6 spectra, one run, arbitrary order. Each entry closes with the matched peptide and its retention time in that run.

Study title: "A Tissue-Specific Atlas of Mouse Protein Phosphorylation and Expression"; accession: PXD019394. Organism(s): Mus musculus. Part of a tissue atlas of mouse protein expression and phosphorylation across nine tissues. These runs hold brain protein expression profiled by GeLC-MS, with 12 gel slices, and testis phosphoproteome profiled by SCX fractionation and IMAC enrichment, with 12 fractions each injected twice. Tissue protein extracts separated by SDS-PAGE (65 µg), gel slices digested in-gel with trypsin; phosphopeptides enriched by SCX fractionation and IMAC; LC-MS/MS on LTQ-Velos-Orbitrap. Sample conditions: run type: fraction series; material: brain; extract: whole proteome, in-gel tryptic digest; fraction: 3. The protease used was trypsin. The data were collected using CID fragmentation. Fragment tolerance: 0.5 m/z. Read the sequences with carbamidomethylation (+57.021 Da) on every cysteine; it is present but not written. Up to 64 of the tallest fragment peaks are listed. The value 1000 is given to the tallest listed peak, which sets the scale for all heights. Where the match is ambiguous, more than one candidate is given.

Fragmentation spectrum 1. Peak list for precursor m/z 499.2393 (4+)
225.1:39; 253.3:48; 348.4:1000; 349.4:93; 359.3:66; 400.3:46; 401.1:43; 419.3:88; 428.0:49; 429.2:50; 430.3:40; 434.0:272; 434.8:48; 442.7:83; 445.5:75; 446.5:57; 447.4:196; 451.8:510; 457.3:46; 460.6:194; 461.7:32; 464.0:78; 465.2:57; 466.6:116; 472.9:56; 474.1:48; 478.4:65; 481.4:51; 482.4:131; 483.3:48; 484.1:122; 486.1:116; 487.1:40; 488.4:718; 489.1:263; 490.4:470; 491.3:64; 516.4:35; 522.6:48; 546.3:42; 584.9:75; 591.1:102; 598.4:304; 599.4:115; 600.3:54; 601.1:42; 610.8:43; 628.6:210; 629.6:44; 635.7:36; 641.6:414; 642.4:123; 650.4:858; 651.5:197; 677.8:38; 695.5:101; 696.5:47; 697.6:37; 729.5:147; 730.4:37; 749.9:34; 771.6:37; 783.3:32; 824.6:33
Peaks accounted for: {"359.3": "y_3 +PDK", "598.4": "y_6 +PAA", "695.5": "y_7 +P", "348.4": "y_7²⁺", "749.9": "y_14²⁺", "225.1": "b_2 +SH", "650.4": "b_12²⁺", "434.0": "b_12³⁺", "484.1": "y_5-NH3", "641.6": "b_12-H2O²⁺", "466.6": "b_9²⁺ or b_13³⁺", "599.4": "y_6 isotope", "696.5": "y_7 isotope"}
Peptide: SHASLPSDHHETPPAAPDK, 0.98
RT (min): 23.8

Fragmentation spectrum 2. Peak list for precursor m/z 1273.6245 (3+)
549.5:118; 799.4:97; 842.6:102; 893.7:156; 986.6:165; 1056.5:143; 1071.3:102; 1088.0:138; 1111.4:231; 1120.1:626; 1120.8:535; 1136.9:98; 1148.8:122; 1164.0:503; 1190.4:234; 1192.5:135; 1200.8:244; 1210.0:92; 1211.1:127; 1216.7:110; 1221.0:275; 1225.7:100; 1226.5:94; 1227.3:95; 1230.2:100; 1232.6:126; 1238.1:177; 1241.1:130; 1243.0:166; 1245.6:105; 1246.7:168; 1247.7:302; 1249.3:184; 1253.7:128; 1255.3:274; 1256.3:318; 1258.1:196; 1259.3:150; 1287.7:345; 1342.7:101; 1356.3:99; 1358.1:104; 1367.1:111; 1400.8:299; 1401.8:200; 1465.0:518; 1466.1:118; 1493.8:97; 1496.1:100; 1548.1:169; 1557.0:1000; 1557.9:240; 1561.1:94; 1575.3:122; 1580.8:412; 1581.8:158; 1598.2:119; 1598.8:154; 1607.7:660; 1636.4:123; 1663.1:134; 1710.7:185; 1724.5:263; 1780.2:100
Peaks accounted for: {"549.5": "y_5", "893.7": "y_9", "1056.5": "y_10 +Y", "1200.8": "y_12 +GS", "1287.7": "y_13 +S", "1400.8": "y_14 +L", "842.6": "y_17²⁺ +SPV", "986.6": "y_20²⁺ +SSN", "1120.1": "y_23²⁺ +PGL", "1164.0": "y_24²⁺ +S", "1221.0": "y_25²⁺ +N", "1367.1": "y_27²⁺ +EY", "1465.0": "y_29²⁺ +PV", "1557.0": "y_31²⁺ +PS", "1607.7": "y_32²⁺ +T", "1724.5": "y_34²⁺ +SF", "1216.7": "b_12", "1493.8": "b_14 +YN", "1580.8": "b_15 +S", "1401.8": "y_14 isotope", "1581.8": "b_15 isotope"}
Peptide: GSVQSFTPSPVEYNSPGLSSNSPVLSGSYSSGISSLSR, 0.90
RT (min): 67.5

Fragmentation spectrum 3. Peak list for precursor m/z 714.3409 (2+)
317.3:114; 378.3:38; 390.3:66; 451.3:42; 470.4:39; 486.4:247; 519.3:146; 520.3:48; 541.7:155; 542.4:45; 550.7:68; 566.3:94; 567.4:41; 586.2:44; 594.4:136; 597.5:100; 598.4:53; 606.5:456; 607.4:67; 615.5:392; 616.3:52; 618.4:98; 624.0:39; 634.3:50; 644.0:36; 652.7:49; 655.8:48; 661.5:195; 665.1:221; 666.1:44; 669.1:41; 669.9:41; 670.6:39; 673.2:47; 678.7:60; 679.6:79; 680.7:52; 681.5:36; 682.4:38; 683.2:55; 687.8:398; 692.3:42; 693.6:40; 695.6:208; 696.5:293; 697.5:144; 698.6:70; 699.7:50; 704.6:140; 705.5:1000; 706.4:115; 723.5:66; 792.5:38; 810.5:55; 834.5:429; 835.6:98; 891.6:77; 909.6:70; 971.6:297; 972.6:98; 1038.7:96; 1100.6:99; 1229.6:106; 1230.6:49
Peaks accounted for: {"390.3": "y_3 +QSR", "519.3": "y_4 +E", "618.4": "y_5 +V", "834.5": "y_7 +ES", "971.6": "y_8 +H", "486.4": "y_8²⁺", "1100.6": "y_9 +E", "1229.6": "y_10 +E", "615.5": "y_10²⁺", "665.1": "y_11²⁺ +V", "594.4": "b_5", "723.5": "b_6 +E", "810.5": "b_7 +S", "909.6": "b_8 +V", "1038.7": "b_9 +E", "606.5": "y_10-H2O²⁺", "792.5": "b_7-H2O", "891.6": "b_8-H2O", "566.3": "a_5", "520.3": "y_4 isotope", "835.6": "y_7 isotope", "972.6": "y_8 isotope", "1230.6": "y_10 isotope"}
Peptide: VVEEHESVEQSR, 0.99
RT (min): 21.2

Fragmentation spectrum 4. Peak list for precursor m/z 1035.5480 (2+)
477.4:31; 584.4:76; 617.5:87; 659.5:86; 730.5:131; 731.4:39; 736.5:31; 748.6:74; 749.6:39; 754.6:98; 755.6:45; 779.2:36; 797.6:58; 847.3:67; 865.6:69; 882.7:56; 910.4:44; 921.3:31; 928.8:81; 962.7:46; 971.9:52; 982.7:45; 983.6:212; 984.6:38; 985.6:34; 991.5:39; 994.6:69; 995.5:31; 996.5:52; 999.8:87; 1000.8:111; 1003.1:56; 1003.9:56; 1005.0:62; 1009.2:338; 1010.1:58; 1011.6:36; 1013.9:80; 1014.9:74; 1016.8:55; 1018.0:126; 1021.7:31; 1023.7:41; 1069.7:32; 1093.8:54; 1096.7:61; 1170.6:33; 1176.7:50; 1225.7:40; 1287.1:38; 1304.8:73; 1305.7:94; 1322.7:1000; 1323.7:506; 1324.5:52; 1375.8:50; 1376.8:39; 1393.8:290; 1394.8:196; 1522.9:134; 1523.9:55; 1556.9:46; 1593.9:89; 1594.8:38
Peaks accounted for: {"584.4": "y_5", "754.6": "y_7 +GL", "882.7": "y_8 +Q", "983.6": "y_9 +T", "1096.7": "y_10 +L", "1225.7": "y_11 +E", "1322.7": "y_12 +P", "1393.8": "y_13 +A", "1522.9": "y_14 +E", "1593.9": "y_15 +A", "797.6": "y_15²⁺", "928.8": "y_17²⁺ +YV", "477.4": "b_4", "748.6": "b_7 +AEA", "736.5": "y_7-H2O", "1304.8": "y_12-H2O", "1305.7": "y_12-NH3", "1375.8": "y_13-H2O", "659.5": "b_6-H2O", "730.5": "b_7-H2O", "1069.7": "b_10-H2O", "1170.6": "b_11-H2O", "1556.9": "b_15-NH3", "749.6": "b_7 isotope", "755.6": "y_7 isotope", "984.6": "y_9 isotope", "1323.7": "y_12 isotope", "1394.8": "y_13 isotope", "1523.9": "y_14 isotope", "1594.8": "y_15 isotope"}
Peptide: LTYVAEAPELTQGLSNVHK, 0.99
RT (min): 55.7

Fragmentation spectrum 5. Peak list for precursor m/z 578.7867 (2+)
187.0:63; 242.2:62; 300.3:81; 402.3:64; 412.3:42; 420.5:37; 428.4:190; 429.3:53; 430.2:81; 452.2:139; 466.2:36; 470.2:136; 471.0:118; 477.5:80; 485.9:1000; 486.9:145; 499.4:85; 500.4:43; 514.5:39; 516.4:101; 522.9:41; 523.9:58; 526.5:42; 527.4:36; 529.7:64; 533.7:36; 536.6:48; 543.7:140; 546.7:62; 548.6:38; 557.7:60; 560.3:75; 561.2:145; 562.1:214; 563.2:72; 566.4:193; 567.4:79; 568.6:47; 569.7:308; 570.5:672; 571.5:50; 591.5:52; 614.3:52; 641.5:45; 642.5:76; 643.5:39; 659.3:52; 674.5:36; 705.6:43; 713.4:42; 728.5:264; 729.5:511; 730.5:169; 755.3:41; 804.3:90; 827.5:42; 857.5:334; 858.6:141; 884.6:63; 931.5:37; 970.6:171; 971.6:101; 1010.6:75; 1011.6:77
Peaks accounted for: {"452.2": "y_4", "566.4": "y_5 +N", "729.5": "y_6 +Y", "857.5": "y_7 +Q", "970.6": "y_8 +L", "485.9": "y_8²⁺", "300.3": "b_3 +SVL", "428.4": "b_4 +Q", "591.5": "b_5 +Y", "705.6": "b_6 +N", "1010.6": "b_9 +SAM[Oxidation]", "569.7": "precursor-H2O²⁺", "567.4": "y_5 isotope", "730.5": "y_6 isotope", "858.6": "y_7 isotope", "971.6": "y_8 isotope"}
Peptide: SVLQYNSAM[Oxidation]K, 0.99
RT (min): 29.5

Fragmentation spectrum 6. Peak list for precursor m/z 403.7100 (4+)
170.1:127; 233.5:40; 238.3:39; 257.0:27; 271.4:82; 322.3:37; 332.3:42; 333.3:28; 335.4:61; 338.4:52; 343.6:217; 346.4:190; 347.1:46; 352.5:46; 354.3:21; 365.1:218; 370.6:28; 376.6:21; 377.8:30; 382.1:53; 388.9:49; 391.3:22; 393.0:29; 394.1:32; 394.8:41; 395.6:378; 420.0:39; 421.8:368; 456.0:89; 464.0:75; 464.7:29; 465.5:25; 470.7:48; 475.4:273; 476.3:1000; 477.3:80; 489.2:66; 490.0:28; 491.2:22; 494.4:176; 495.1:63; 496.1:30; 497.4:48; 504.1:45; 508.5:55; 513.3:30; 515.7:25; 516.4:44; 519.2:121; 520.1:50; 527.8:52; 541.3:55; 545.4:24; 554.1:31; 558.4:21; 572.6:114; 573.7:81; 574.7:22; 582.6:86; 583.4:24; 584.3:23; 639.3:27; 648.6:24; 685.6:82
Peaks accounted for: {"338.4": "y_2 +YR", "475.4": "y_3 +H", "685.6": "y_5 +PI", "343.6": "y_5²⁺", "421.8": "y_10³⁺", "476.3": "y_11³⁺ +Y", "558.4": "b_4"}
Peptide: WYAHQLQPIHYR, 0.99
RT (min): 40.6